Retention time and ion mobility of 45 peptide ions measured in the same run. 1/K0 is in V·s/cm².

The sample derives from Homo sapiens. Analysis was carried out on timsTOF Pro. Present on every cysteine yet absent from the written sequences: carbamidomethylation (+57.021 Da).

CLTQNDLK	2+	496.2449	24.3	0.872
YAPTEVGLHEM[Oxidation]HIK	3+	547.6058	31.8	0.835
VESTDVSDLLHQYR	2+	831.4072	57.0	1.075
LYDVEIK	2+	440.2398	42.9	0.822
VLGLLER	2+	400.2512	49.0	0.780
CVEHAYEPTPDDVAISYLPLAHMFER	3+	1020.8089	91.9	1.068
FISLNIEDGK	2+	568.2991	57.6	0.887
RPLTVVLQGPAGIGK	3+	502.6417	52.5	0.790
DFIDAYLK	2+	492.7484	69.8	0.846
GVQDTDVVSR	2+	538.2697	26.3	0.877
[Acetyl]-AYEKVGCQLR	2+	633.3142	49.7	0.953
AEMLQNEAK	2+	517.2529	21.4	0.847
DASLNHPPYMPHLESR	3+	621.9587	47.7	0.825
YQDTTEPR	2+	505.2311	14.2	0.824
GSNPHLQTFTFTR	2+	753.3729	44.6	1.018
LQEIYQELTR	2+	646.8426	53.8	0.966
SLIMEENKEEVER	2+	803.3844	34.6	1.082
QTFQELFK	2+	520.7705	55.3	0.895
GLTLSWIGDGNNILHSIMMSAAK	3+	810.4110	104.0	0.947
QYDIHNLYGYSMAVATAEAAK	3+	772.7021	75.6	1.036
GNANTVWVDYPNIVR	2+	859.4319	68.5	1.089
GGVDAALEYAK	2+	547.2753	44.0	0.882
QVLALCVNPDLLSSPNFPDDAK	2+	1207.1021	89.2	1.297
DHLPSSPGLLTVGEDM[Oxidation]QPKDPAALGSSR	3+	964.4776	64.0	1.036
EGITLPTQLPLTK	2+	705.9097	74.7	1.005
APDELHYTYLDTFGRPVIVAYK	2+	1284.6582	73.3	1.350
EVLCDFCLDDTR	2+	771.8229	62.1	1.027
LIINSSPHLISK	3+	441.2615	45.8	0.780
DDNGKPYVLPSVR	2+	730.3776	44.3	0.975
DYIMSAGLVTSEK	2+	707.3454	59.7	1.015
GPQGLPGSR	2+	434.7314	18.4	0.778
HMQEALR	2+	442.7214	7.9	0.811
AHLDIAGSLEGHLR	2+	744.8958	49.7	1.077
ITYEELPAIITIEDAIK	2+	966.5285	102.4	1.184
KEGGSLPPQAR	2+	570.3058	15.2	0.855
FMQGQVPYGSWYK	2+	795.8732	61.5	1.021
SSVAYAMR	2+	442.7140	25.5	0.808
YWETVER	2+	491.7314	33.8	0.838
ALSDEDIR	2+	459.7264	27.5	0.803
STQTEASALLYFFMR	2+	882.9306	103.2	1.092
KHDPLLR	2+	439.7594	3.0	0.805
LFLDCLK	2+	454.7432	61.0	0.803
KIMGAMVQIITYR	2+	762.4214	62.1	1.028
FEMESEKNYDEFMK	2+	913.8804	52.8	1.121
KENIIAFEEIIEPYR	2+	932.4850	77.6	1.138